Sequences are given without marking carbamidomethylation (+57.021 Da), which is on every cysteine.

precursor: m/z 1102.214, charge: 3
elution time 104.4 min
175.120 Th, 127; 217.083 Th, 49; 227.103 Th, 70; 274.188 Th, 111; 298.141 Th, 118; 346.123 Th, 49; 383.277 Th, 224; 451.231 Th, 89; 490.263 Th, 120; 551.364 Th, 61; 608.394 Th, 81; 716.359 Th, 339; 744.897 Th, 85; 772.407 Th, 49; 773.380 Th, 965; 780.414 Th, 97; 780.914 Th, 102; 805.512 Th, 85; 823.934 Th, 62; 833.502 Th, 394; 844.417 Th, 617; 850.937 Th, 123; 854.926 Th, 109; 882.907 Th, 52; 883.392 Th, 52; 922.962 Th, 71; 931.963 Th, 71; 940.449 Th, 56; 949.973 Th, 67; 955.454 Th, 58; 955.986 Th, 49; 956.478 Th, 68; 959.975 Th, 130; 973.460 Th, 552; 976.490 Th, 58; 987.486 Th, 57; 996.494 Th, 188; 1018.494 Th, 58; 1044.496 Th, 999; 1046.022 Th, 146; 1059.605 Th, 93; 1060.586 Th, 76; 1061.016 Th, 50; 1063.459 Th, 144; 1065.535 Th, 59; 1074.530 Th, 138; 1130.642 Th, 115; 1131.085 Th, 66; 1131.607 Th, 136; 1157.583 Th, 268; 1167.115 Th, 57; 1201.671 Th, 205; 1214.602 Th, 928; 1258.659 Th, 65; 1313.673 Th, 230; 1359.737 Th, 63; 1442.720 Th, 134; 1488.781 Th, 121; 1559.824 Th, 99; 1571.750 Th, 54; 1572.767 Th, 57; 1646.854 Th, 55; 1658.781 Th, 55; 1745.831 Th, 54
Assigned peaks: y1 at 175.120, y2 at 274.188, y4 at 490.263, y6 at 716.359, y7 at 773.380, y8 at 844.417, y9 at 973.460, y10 at 1044.496, y11 at 1157.583, y12 at 1214.602, y13 at 1313.673, y14 at 1442.720, y15 at 1571.750, y16 at 1658.781, y17 at 1745.831, b3 at 383.277, b5 at 551.364, b6 at 608.394, b9 at 833.502, b11 at 1059.605, b12 at 1130.642, b13 at 1201.671, b15 at 1359.737, b16 at 1488.781, b16^2+ at 744.897, b17 at 1559.824, b17^2+ at 780.414, b18 at 1646.854, b18^2+ at 823.934, b20^2+ at 931.963, b21^2+ at 996.494, b22^2+ at 1046.022, b23^2+ at 1074.530, b24^2+ at 1131.085, y9-H2O at 955.454, b20-H2O^2+ at 922.962, b21-H2O^2+ at 987.486, b23-H2O^2+ at 1065.535, int. SE at 217.083, int. PE at 227.103, int. APE at 298.141, int. SEE at 346.123, int. PAGPGA at 451.231, b17^2+ iso1 at 780.914
Peptide candidates:
- LLRPAGPGAPEAAGTEASSEEVGIAEAGPESEVR (almost certain)
Modified residues: none
Backbone bonds with an ion: 24 of 33
Protein: Eukaryotic translation initiation factor 3 subunit B (EIF3B, P55884)
Residues: 34-67
Taxon: Homo sapiens

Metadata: In terms of species, the sample is from Homo sapiens. The sample: material: cultured cells; method: SILAC triplex (light, medium, heavy), Q Exactive HCD DDA; mixed cell types: embryonic stem cells, embryonic stem cell-derived MSC, bone marrow-derived MSC; extract: cytosolic protein fraction; fraction: 1. Fragmentation technique: HCD.